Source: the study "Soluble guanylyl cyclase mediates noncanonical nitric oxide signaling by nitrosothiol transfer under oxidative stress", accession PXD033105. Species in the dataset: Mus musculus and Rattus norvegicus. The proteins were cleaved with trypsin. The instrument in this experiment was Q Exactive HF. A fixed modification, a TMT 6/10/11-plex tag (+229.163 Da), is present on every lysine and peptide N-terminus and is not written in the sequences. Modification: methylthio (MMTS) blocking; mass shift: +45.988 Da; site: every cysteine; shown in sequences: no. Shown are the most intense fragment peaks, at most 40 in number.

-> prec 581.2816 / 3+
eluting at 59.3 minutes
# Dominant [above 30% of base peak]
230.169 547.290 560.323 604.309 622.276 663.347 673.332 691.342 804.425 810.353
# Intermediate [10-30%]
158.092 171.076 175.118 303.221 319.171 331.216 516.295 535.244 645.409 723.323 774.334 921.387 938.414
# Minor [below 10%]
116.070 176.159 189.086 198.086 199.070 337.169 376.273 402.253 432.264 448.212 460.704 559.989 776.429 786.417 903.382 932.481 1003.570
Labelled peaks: y_1-NH3 158.092 | int. ST-H2O 171.076 | y_1 175.118 | int. ST 189.086 | intact tag 230.169 | a_1 303.221 | y_3 319.171 | b_1 331.216 | b_2 432.264 | y_4 448.212 | y_9-H2O++ 460.704 | y_5 535.244 | b_3 547.290 | b_4 604.309 | y_6 622.276 | a_5 663.347 | b_5-H2O 673.332 | b_5 691.342 | y_7 723.323 | a_6 776.429 | b_6-H2O 786.417 | b_6 804.425 | y_8 810.353 | y_9-NH3 921.387 | b_7 932.481 | y_9 938.414
Proposed sequence: TTDGSLQSTSSEGSR [99%]
Modified residues: only the fixed ones
Calculated monoisotopic mass: 1740.8329 Da
Precursor mass error: -5.7 ppm
Explained intensity: 80%
Cleavages seen: 13 of 14
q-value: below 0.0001
Protein match: Fragile X messenger ribonucleoprotein 1 (Fmr1, Q80WE1)
Taxon: Rattus norvegicus
Order not shown by the fragments: G13-S14